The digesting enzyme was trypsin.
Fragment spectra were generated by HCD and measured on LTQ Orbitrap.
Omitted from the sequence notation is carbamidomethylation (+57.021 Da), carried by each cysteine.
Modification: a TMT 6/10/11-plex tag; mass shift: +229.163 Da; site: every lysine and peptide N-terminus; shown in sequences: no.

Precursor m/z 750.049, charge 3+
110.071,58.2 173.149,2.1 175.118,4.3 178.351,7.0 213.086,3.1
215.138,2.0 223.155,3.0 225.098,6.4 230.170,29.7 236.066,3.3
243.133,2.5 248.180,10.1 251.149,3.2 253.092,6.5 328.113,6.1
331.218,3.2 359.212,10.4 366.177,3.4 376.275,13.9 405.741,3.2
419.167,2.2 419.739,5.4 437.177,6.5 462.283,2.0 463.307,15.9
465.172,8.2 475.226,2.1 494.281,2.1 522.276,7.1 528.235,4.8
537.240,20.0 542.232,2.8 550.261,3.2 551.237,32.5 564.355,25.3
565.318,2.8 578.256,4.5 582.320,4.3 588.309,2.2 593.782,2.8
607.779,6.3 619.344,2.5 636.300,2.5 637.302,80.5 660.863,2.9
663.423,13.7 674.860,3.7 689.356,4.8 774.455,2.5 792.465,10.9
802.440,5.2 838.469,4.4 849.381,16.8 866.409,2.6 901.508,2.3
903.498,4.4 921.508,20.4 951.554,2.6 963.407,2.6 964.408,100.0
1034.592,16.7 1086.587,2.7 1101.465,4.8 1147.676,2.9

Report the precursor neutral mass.
Take the m/z, subtract 1.00728, multiply what remains by 3, and you get 2247.125 Da.

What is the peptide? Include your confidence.
EYDPDDHLIEEVTSK
Assignment confidence: near certain, 99%

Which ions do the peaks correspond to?
y1 (376.275) | y2 (463.307) | y3 (564.355) | y4 (663.423) | y5 (792.465) | y6 (921.508) | y7 (1034.592) | y8 (1147.676) | b1 (359.212) | b2 (522.276) | b3 (637.302) | b5 (849.381) | b6 (964.408) | b7 (1101.465) | b7^2 (551.237) | b8^2 (607.779) | y2-H2O^2 (223.155) | y5-H2O (774.455) | y6-H2O (903.498) | b7-H2O^2 (542.232) | a1 (331.218) | a2 (494.281) | internal DP (213.086) | internal IE-CO (215.138) | internal DH-CO (225.098) | internal IE (243.133) | internal HL (251.149) | internal DH (253.092) | internal DPD (328.113) | internal DHL (366.177) | internal PDDH (465.172) | internal PDDHL (578.256) | H immonium (110.071) | cleaved tag (230.170)

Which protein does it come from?
S-adenosyl-L-methionine-dependent tRNA 4-demethylwyosine synthase TYW1B (TYW1B, Q6NUM6, Homo sapiens), residues 69 to 83; number of other genes with the same peptide: 1.

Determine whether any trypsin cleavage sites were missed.
No.